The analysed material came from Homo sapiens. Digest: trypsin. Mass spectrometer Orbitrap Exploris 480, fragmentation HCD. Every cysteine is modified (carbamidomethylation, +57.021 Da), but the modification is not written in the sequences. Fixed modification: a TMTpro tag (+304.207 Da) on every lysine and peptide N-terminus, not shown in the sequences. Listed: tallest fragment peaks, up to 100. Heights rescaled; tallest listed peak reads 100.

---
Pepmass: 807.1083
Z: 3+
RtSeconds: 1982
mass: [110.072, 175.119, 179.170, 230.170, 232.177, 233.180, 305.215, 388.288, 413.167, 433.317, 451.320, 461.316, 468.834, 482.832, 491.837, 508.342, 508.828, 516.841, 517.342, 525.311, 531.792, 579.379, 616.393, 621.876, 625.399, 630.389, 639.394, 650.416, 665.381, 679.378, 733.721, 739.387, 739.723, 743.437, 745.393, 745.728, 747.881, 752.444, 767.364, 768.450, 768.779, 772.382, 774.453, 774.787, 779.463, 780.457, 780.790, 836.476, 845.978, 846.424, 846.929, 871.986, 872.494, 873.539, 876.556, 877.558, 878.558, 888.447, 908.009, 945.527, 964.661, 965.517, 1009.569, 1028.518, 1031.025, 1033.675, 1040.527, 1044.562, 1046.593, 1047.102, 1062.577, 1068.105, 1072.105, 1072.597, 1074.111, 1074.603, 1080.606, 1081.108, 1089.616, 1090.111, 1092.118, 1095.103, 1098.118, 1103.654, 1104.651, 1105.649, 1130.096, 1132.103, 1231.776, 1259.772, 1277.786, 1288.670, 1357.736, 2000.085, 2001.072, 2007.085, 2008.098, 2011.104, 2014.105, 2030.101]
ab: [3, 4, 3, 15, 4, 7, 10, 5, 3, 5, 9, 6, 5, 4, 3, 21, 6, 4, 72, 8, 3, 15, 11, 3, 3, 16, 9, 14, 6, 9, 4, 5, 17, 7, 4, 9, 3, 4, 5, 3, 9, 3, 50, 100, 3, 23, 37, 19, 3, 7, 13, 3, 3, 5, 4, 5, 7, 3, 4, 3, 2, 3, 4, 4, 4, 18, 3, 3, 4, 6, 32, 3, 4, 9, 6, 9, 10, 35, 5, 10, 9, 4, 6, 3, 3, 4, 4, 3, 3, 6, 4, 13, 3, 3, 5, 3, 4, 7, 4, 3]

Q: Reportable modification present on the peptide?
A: Yes, the peptide carries phosphorylation on S4.

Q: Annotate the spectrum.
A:
774.787,precursor-H3PO4+++ 13C
517.342,b4-H3PO4++
774.453,precursor-H3PO4+++
1062.577,y8
508.342,y2
836.476,y6
1033.675,b4-H3PO4
630.389,b6-H3PO4++
579.379,y3
650.416,y4
1288.670,y10
305.215,cleaved tag
679.378,b6++
451.320,y1
743.437,b8-H3PO4++
461.316,b1
1259.772,b6-H3PO4
433.317,a1
482.832,b3++
872.494,b11-H3PO4++ 13C
965.517,y7
413.167,internal-EPEG
1044.562,y8-H2O
531.792,y8++
871.986,b11-H3PO4++
779.463,y5
964.661,b3

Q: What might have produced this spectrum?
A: RKAS[Phospho]PEPEGEAAGK
ID confidence: confident

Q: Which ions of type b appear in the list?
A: b1, b3 and b6.

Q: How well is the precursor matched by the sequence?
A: The calculated m/z comes out at 807.1103, for an error of -2.4 ppm.

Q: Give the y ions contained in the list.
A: y1, y2, y3, y4, y5, y6, y7, y8 and y10.